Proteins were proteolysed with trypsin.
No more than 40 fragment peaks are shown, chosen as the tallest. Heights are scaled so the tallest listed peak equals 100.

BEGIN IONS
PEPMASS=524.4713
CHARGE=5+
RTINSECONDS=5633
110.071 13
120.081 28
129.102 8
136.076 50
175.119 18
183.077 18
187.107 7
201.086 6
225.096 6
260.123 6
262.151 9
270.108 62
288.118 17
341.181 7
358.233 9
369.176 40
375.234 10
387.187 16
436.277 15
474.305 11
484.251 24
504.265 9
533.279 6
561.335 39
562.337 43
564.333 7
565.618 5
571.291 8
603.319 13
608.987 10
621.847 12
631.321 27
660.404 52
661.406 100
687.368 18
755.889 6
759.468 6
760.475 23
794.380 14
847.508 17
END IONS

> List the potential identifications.
TRPEFYLNSHMDQQGVISAIRR
Match confidence: 99%
Next best: -

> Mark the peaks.
imm(H) at 110.071, imm(F) at 120.081, imm(Y) at 136.076, y1 at 175.119, y6^2 at 358.233, y8^2 at 436.277, b4 at 484.251, y13^3 at 504.265, y14^3 at 533.279, y10^2 at 564.333, y15^3 at 571.291, a5 at 603.319, y16^3 at 608.987, y11^2 at 621.847, b5 at 631.321, y12^2 at 687.368, y13^2 at 755.889, b6 at 794.380